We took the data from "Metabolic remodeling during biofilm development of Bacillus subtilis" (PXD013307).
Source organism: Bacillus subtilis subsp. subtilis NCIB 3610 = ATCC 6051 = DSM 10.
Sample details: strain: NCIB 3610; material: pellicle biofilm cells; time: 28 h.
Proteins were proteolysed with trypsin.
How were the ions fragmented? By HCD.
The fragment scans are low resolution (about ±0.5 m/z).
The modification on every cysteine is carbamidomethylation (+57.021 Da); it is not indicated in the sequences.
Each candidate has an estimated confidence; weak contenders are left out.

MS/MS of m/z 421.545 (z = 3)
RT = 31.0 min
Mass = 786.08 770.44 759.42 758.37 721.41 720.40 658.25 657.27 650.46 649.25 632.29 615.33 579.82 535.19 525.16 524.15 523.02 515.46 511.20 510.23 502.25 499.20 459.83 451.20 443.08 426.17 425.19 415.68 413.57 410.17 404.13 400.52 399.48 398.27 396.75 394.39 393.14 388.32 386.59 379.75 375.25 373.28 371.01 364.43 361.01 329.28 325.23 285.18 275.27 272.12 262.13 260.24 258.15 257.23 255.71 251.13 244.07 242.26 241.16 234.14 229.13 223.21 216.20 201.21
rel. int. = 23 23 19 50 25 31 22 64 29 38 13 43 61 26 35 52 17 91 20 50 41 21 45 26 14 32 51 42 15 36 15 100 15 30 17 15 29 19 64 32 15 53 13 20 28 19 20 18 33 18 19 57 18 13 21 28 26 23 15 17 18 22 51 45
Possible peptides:
#1 SQECTFHILK	99%
Calculated mass: 1261.6125 Da; Share of listed intensity explained: 31%; Cleavages seen: 7 of 9; Taxon: Bacillus subtilis; Residues the ladder does not order: S1-Q2, L9-K10
Peak labels:
mz,ion
216.20,b2+
260.24,y2+
329.28,y5++
373.28,y3+
379.75,y6++
415.68,p-H2O+++
459.83,y7++
502.25,b8++
510.23,y4+
511.20,y4+ 13C
524.15,y8++
657.27,y5+
658.25,y5+ 13C
758.37,y6+
759.42,y6+ 13C